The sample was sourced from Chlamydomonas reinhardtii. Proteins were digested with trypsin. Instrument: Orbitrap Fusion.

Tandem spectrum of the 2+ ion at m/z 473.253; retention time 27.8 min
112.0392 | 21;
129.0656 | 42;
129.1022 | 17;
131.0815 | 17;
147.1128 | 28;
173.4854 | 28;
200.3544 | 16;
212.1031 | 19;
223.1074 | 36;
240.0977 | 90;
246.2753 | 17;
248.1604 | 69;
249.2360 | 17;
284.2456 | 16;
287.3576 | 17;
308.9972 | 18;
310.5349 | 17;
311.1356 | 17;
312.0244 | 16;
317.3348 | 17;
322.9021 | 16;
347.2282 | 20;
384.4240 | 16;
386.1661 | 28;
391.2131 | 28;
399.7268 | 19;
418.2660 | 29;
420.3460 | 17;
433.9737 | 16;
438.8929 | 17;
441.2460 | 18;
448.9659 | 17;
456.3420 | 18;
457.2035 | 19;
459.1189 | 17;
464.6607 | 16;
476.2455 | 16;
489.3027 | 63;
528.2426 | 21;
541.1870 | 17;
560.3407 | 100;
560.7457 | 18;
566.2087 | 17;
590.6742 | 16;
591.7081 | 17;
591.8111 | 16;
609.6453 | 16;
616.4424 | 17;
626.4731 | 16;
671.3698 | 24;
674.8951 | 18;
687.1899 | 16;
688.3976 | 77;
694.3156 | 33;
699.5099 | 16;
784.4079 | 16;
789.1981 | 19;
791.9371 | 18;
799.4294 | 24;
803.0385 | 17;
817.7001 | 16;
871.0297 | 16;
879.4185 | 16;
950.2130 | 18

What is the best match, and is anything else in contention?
{"(+42.01)-SQQAAAVTK": 0.99}

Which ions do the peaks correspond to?
| m/z | ion |
|---|---|
| 147.1128 | y1+ |
| 248.1604 | y2+ |
| 347.2282 | y3+ |
| 418.2660 | y4+ |
| 489.3027 | y5+ |
| 560.3407 | y6+ |
| 688.3976 | y7+ |
| 386.1661 | b3+ |
| 457.2035 | b4+ |
| 528.2426 | b5+ |
| 129.1022 | y1-H2O+ |
| 671.3698 | y7-NH3+ |
| 799.4294 | y8-NH3+ |
| 399.7268 | y8-H2O++ |
| 240.0977 | b2-H2O+ |